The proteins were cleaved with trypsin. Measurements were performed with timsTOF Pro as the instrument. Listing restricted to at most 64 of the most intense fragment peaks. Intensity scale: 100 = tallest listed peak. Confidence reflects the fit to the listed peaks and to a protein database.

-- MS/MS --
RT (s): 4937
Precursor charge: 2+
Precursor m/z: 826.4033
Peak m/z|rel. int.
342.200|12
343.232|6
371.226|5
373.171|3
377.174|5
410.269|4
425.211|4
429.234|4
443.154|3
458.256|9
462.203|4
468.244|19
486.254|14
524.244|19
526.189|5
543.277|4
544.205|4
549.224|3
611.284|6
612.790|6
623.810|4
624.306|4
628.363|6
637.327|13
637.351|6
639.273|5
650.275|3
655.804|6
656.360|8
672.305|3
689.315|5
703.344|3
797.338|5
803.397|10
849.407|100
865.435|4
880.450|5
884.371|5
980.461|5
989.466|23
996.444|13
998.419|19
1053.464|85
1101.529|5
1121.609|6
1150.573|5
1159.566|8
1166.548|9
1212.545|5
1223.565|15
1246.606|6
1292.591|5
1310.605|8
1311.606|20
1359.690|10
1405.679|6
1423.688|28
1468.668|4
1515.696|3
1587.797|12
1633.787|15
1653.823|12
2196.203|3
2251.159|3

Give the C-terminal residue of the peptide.
Arginine, written R.

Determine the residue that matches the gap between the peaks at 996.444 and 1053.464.
The observed gap, 57.020, agrees with the residue mass of glycine (G), 57.021.

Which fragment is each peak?
377.174 -> y3+, 524.244 -> y4+, 637.327 -> y5+, 849.407 -> y7+, 425.211 -> y7++, 996.444 -> y8+, 1053.464 -> y9+, 1166.548 -> y10+, 1223.565 -> y11+, 1310.605 -> y12+, 655.804 -> y12++, 1423.688 -> y13+, 342.200 -> b3+, 429.234 -> b4+, 486.254 -> b5+, 656.360 -> b7+, 803.397 -> b8+, 989.466 -> y9-CH4SO+, 1159.566 -> y11-CH4SO+, 1246.606 -> y12-CH4SO+, 1292.591 -> y12-H2O+, 1359.690 -> y13-CH4SO+, 1405.679 -> y13-H2O+, 703.344 -> y13-H2O++, 468.244 -> b5-H2O+, 458.256 -> a5+, 628.363 -> a7+, 371.226 -> int(ILSG)

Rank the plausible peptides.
{"DILSGIGM[+15.9949]PDIFSDR": "99%"}